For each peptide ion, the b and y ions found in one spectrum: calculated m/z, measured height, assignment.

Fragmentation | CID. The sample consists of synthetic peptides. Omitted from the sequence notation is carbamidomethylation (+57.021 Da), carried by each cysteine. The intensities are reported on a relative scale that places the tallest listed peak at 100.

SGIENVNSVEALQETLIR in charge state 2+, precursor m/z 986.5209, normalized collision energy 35
288.203=5 "y2"
387.187=6 "b4"
401.287=10 "y3"
501.230=8 "b5"
502.335=24 "y4"
586.338=5 "y10++"
600.299=25 "b6"
631.377=25 "y5"
714.342=14 "b7"
736.409=3 "y13++"
759.436=60 "y6"
793.431=7 "y14++"
801.374=17 "b8"
872.520=42 "y7"
900.442=29 "b9"
914.494=22 "y16++"
943.557=98 "y8"
1029.485=18 "b10"
1072.600=100 "y9"
1100.522=16 "b11"
1171.668=32 "y10"
1213.606=25 "b12"
1258.700=41 "y11"
1341.664=13 "b13"
1372.743=91 "y12"
1470.707=12 "b14"
1471.812=21 "y13"
1571.755=7 "b15"
1585.854=9 "y14"
1684.839=5 "b16"
1714.897=1 "y15"
1797.923=14 "b17"
1885.003=1 "y17"

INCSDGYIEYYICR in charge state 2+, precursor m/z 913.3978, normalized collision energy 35
335.150=16 "y2"
388.165=9 "b3"
448.234=36 "y3"
475.197=2 "b4"
590.224=18 "b5"
590.279=18 "y8++"
611.297=88 "y4"
618.790=1 "y9++"
647.245=5 "b6"
676.303=1 "y10++"
774.360=80 "y5"
799.834=56 "y12++"
810.309=30 "b7"
856.856=28 "y13++"
903.403=100 "y6"
923.393=7 "b8"
1016.487=99 "y7"
1052.435=27 "b9"
1179.550=20 "y8"
1215.499=31 "b10"
1236.572=58 "y9"
1351.599=22 "y10"
1378.562=22 "b11"
1438.631=31 "y11"
1491.646=16 "b12"
1598.661=11 "y12"
1651.677=5 "b13"
1712.704=1 "y13"

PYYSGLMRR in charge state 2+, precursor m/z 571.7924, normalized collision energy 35
175.119=40 "y1"
261.123=63 "b2"
288.176=6 "y4++"
331.220=14 "y2"
360.203=9 "y6++"
424.187=34 "b3"
441.734=49 "y7++"
462.261=16 "y3"
484.737=11 "b8++"
511.219=20 "b4"
523.266=37 "y8++"
568.240=1 "b5"
575.345=1 "y4"
632.366=21 "y5"
681.324=12 "b6"
719.398=31 "y6"
812.365=12 "b7"
882.461=21 "y7"
968.466=100 "b8"
1045.525=6 "y8"

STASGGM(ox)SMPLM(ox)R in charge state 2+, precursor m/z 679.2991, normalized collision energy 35
260.124=1 "b3"
322.154=2 "y2"
347.156=2 "b4"
375.685=1 "y6++"
404.178=1 "b5"
435.238=2 "y3"
449.203=1 "y7++"
461.199=1 "b6"
506.225=1 "y9++"
532.291=100 "y4"
549.741=12 "y10++"
585.259=18 "y11++"
608.234=3 "b7"
663.332=9 "y5"
695.266=2 "b8"
750.364=16 "y6"
826.307=27 "b9"
897.399=4 "y7"
923.360=1 "b10"
954.421=7 "y8"
1011.442=10 "y9"
1036.444=2 "b11"
1098.474=7 "y10"
1169.511=2 "y11"
1183.479=4 "b12"

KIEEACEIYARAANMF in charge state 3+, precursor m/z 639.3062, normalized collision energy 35
186.118=1 "b3++"
242.186=1 "b2"
286.158=1 "b5++"
297.127=4 "y2"
355.176=1 "y6++"
366.173=1 "b6++"
371.229=1 "b3"
390.695=1 "y7++"
411.170=9 "y3"
430.695=2 "b7++"
472.226=2 "y8++"
482.207=2 "y4"
487.237=4 "b8++"
500.271=19 "b4"
553.244=6 "y5"
568.768=3 "b9++"
571.309=4 "b5"
593.290=1 "y10++"
604.287=3 "b10++"
673.305=1 "y11++"
682.337=10 "b11++"
709.345=3 "y6"
717.856=8 "b12++"
731.339=1 "b6"
753.375=77 "b13++"
773.345=1 "y13++"
780.382=3 "y7"
810.396=53 "b14++"
837.866=2 "y14++"
860.382=4 "b7"
875.916=100 "b15++"
894.408=2 "y15++"
943.445=5 "y8"
973.466=2 "b8"
1056.530=1 "y9"
1136.529=1 "b9"
1185.572=1 "y10"
1207.566=1 "b10"

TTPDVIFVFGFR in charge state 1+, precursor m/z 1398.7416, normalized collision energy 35
514.251=1 "b5"
526.277=2 "y4"
625.346=2 "y5"
627.335=1 "b6"
772.414=3 "y6"
774.403=1 "b7"
873.472=1 "b8"
885.498=3 "y7"
984.567=100 "y8"
1020.540=1 "b9"
1077.562=1 "b10"
1099.594=2 "y9"
1196.646=7 "y10"
1224.630=1 "b11"
1297.694=1 "y11"

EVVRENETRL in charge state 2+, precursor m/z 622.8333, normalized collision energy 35
229.118=5 "b2"
288.203=2 "y2"
316.672=1 "y5++"
328.187=2 "b3"
381.193=1 "y6++"
389.251=100 "y3"
428.712=1 "b7++"
459.244=3 "y7++"
479.235=1 "b8++"
484.288=9 "b4"
518.293=5 "y4"
557.286=66 "b9++"
558.312=54 "y9++"
632.336=15 "y5"
727.373=15 "b6"
761.379=15 "y6"
856.416=93 "b7"
957.464=6 "b8"
1016.548=1 "y8"

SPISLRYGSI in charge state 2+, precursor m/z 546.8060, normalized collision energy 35
185.092=7 "b2"
219.134=8 "y2"
276.155=2 "y3"
298.164=17 "y5++"
298.176=17 "b3"
385.208=25 "b4"
398.222=7 "y7++"
409.232=4 "b7++"
437.743=7 "b8++"
439.219=14 "y4"
454.764=34 "y8++"
481.259=100 "b9++"
498.292=26 "b5"
503.290=56 "y9++"
595.320=43 "y5"
654.393=28 "b6"
708.404=52 "y6"
795.436=70 "y7"
817.457=5 "b7"
874.478=5 "b8"
908.520=21 "y8"
961.510=18 "b9"
1005.573=1 "y9"

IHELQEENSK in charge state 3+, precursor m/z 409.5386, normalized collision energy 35
147.113=1 "y1"
174.598=1 "y3++"
190.600=1 "b3++"
234.145=4 "y2"
239.119=1 "y4++"
247.142=2 "b4++"
251.150=5 "b2"
303.640=8 "y5++"
311.171=100 "b5++"
348.188=13 "y3"
367.669=12 "y6++"
375.693=20 "b6++"
380.193=8 "b3"
424.211=2 "y7++"
440.214=5 "b7++"
477.230=32 "y4"
488.733=2 "y8++"
493.277=24 "b4"
497.235=2 "b8++"
540.751=2 "b9++"
557.262=1 "y9++"
606.273=77 "y5"
621.336=11 "b5"
734.332=1 "y6"
750.378=2 "b6"
847.416=1 "y7"
879.421=1 "b7"

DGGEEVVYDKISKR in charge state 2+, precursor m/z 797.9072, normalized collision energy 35
230.077=1 "b3"
303.214=1 "y2"
359.120=3 "b4"
390.246=10 "y3"
455.261=1 "y7++"
488.162=6 "b5"
503.330=9 "y4"
504.795=4 "y8++"
554.330=9 "y9++"
587.231=12 "b6"
603.288=1 "b11++"
618.851=13 "y10++"
631.425=49 "y5"
683.372=4 "y11++"
686.299=10 "b7"
710.851=1 "b13++"
711.883=12 "y12++"
740.394=100 "y13++"
746.452=20 "y6"
849.362=5 "b8"
909.515=54 "y7"
964.389=6 "b9"
1008.584=55 "y8"
1092.484=2 "b10"
1107.652=22 "y9"
1205.568=7 "b11"
1236.695=5 "y10"
1292.600=2 "b12"
1365.737=1 "y11"
1420.695=8 "b13"
1422.759=1 "y12"